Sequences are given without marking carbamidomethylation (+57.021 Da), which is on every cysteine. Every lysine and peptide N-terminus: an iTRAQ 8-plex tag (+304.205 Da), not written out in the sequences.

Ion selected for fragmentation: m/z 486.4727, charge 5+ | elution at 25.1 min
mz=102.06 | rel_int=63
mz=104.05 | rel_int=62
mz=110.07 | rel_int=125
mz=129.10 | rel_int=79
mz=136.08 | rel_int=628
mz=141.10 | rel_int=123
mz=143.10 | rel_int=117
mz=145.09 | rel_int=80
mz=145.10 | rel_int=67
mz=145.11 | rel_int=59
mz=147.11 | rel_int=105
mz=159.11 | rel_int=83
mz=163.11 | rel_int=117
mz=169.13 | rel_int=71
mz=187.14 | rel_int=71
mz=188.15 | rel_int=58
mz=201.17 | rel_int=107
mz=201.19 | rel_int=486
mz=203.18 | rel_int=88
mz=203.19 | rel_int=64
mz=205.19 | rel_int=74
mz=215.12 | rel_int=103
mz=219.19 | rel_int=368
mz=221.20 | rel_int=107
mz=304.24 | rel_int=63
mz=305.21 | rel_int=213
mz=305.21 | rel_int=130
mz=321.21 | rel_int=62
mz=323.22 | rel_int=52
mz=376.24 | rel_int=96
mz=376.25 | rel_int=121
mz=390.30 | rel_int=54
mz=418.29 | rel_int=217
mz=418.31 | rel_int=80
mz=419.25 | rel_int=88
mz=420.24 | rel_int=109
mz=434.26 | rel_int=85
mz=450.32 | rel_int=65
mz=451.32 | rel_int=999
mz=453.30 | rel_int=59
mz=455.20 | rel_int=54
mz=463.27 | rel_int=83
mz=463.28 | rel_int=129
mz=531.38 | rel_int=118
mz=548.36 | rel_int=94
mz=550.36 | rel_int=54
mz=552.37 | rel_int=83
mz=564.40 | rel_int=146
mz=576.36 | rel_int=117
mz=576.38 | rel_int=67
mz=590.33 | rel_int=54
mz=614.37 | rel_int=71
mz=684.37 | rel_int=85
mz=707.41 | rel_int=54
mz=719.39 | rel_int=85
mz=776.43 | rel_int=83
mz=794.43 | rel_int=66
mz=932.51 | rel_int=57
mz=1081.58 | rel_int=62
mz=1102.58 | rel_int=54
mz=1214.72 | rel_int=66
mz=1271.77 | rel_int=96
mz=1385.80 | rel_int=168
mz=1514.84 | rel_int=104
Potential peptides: {"ILMLRPADGNETAGAYK": "80%", "ISAMSVSERVAAERGEK": "5%"}
Precursor neutral mass: 2427.327 Da
Ions assigned, taking the likeliest candidate:
ion	m/z
imm(E)	102.06
imm(M)	104.05
imm(Y)	136.08
intact tag	305.21
a1	390.30
b1	418.29
y1	451.32
b2	531.38
b7++	550.36
y2	614.37
b8	1214.72
b9	1271.77
b10	1385.80
b11	1514.84

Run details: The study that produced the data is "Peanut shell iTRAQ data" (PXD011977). The sample material stems from Arachis hypogaea. The sample: run type: fraction series; material: shell; extract: high-pH reversed-phase peptide fraction; itraq channels: mixed treatment conditions. The protease used was trypsin. Acquisition instrument: TripleTOF 5600.